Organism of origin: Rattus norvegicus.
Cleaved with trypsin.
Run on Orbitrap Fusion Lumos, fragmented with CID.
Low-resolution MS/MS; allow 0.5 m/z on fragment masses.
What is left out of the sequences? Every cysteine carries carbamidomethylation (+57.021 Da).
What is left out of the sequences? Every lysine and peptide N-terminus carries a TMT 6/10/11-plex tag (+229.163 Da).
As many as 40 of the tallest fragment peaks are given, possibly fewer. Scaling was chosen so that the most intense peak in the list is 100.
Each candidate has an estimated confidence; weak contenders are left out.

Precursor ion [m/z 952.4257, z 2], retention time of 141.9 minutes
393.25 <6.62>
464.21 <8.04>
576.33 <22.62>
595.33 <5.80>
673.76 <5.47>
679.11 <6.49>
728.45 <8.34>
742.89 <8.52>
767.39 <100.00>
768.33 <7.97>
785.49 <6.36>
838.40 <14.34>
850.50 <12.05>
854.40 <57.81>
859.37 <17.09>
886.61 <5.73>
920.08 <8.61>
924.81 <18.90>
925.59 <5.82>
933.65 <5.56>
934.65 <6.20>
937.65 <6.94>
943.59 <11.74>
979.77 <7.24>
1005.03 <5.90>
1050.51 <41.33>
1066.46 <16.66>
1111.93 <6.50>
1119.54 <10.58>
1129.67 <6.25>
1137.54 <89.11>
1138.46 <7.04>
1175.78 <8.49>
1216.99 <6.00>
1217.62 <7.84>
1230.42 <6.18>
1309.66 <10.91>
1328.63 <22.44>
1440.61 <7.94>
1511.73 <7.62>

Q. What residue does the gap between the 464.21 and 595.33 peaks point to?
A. Gap: 131.12 | Match: methionine (M) | Residue mass: 131.04

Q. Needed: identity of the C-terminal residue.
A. The residue is tryptophan (W).

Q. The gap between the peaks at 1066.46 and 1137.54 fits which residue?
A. gap=71.08; residue=alanine (A); residue mass=71.04

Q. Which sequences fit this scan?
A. YAMGDAPDYDRSQW - 99%

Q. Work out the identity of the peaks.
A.
393.25: b1
464.21: b2
576.33: y4
595.33: b3
742.89: b11++
767.39: b5
768.33: b5 13C
838.40: b6
850.50: b13++
854.40: y6
943.59: p-H2O++
1050.51: b8
1066.46: y8
1119.54: y9-H2O
1137.54: y9
1138.46: y9 13C
1309.66: y11
1328.63: b10
1440.61: y12
1511.73: y13

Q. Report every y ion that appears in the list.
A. y4, y6, y8, y9, y11, y12 and y13.

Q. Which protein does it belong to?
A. Glutathione S-transferase Mu 1 (Gstm1, P04905), residues 33 to 46; number of other genes with the same peptide: 4.

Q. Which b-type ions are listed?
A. b1, b2, b3, b5, b6, b8, b10, b11 and b13.